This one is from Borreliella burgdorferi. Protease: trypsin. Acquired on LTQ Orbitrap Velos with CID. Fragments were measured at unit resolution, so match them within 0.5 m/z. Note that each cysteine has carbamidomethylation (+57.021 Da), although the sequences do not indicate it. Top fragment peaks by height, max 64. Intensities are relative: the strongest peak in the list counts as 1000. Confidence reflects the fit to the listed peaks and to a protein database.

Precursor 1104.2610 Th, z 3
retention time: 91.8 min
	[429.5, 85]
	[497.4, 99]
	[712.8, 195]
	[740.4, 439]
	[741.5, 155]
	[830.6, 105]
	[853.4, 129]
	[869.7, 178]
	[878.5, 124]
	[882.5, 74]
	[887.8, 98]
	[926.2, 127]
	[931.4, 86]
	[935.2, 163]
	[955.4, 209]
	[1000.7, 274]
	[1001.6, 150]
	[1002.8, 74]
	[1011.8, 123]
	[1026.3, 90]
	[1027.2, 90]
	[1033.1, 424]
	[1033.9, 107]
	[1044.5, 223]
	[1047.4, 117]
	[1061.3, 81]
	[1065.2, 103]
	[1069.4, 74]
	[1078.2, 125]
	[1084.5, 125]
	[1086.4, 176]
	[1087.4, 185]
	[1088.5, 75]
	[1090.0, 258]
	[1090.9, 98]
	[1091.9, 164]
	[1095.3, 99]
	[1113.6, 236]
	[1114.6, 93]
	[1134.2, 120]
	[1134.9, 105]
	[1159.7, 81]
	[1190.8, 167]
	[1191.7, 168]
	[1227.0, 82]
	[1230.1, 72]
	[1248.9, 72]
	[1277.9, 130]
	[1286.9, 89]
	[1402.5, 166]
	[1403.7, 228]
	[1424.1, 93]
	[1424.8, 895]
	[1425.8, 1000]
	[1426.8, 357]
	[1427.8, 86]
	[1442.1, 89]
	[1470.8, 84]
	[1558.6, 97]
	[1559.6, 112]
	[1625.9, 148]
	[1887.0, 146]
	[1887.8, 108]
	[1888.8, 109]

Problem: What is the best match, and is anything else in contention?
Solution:
1. VDTDKEQDISSAIGVQSLPTILFIPVDGKPK (99%)

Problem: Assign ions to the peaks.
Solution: 429.5 y4 | 740.4 y7 | 741.5 y7 13C | 853.4 y8 | 878.5 b17-H2O++ | 887.8 b17++ | 931.4 b8 | 935.2 b18-H2O++ | 955.4 y18++ | 1000.7 y9 | 1001.6 y9 13C | 1011.8 y19++ | 1033.1 y29+++ | 1044.5 b9 | 1047.4 y20++ | 1113.6 y10 | 1114.6 y10 13C | 1134.2 y22++ | 1190.8 y23++ | 1227.0 y11 | 1230.1 b23++ | 1402.5 b13 | 1424.8 y13 | 1425.8 y13 13C | 1442.1 b27++ | 1558.6 b15 | 1559.6 b15 13C | 1887.0 b18 | 1887.8 b18 13C

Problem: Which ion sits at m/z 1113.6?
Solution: m/z 1113.6 is labelled y10, which refers to the last 10 residues (LFIPVDGKPK), charge 1+.

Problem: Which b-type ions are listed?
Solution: b8, b9, b13, b15, b17, b18, b23 and b27.

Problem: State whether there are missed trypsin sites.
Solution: The chain stayed uncut after K5, which makes 1.